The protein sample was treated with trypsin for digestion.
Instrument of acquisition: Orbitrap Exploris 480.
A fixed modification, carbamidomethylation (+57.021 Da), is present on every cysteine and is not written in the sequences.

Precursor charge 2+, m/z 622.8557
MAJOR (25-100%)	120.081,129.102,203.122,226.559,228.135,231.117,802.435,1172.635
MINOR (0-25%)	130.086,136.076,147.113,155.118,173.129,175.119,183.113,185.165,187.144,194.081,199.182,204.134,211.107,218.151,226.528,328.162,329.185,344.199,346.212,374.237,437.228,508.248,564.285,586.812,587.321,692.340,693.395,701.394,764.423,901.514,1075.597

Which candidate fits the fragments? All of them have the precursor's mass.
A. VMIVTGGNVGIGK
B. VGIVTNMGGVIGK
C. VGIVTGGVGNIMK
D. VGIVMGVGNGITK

Choice A (VMIVTGGNVGIGK). In terms of matched b and y ions, the counts are 8 for A, 2 for B, 1 for C and 1 for D.

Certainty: 99%
Explained peaks: 231.117 [b2], 129.102 [y1-H2O], 203.122 [a2], 802.435 [y9], 228.135 [internal GIG], 147.113 [y1], 901.514 [y10], 130.086 [y1-NH3], 344.199 [b3], 701.394 [y8], 328.162 [internal GGNV], 374.237 [y4], 204.134 [y2]